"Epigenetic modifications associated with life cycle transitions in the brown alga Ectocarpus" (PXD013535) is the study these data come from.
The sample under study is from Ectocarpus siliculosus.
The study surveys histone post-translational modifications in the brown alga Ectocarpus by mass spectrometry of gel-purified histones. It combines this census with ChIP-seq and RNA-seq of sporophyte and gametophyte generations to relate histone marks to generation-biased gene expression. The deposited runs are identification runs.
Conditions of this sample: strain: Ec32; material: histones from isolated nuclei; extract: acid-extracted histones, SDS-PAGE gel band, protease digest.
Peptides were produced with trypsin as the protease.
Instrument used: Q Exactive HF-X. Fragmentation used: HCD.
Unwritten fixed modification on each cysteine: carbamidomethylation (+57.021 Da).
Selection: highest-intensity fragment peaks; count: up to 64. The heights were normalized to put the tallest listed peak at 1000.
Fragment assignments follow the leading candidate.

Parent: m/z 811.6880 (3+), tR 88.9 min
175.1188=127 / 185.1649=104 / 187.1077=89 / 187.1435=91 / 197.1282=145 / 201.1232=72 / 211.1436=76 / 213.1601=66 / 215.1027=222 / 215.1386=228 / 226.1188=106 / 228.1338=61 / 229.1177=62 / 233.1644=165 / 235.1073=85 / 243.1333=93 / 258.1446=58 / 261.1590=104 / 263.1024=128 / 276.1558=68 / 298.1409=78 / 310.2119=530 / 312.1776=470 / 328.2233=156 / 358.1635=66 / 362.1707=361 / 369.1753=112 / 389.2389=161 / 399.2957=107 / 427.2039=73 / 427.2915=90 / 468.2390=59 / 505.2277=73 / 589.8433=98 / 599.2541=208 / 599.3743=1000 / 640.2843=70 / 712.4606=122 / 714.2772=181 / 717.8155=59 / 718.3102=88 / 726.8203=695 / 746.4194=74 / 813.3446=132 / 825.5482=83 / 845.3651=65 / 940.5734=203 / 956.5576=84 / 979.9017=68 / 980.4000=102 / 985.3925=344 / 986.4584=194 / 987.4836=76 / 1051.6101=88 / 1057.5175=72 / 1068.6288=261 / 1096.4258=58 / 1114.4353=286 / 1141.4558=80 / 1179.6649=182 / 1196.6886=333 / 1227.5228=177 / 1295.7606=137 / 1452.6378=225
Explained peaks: 175.1188 y1 +R | 312.1776 y2 +H | 427.2039 y3 +D | 599.2541 y5 +GD | 714.2772 y6 +D | 813.3446 y7 +V | 985.3925 y9 +GD | 1114.4353 y10 +E | 1227.5228 y11 +L | 1452.6378 y14 +PGA | 726.8203 y14++ | 979.9017 y18++ | 215.1027 b2 +VD | 362.1707 b3 +F | 263.1024 y4-NH3++ | 1096.4258 y10-H2O | 717.8155 y14-H2O++ | 718.3102 y14-NH3++ | 187.1077 a2 | 226.1188 int(PGA) | 358.1635 int(LED) | 505.2277 int(DFLE) | 980.4000 y18++ iso1
Proposed peptide: VDFLEDFDPGALEGDVDGDDHR, 99%
Mods: none; Molecular formula: C104H149N27O41; Calculated monoisotopic mass: 2432.0404 Da; Precursor mass error: +0.7 ppm; Share of listed intensity explained: 42%; Bond coverage: 13 of 21; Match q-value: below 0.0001; Organism: Ectocarpus siliculosus; Observed mass: 2432.042 Da; Order not shown by the fragments: V1-D2, E5-D8, P9-A11, G14-D15, G18-D19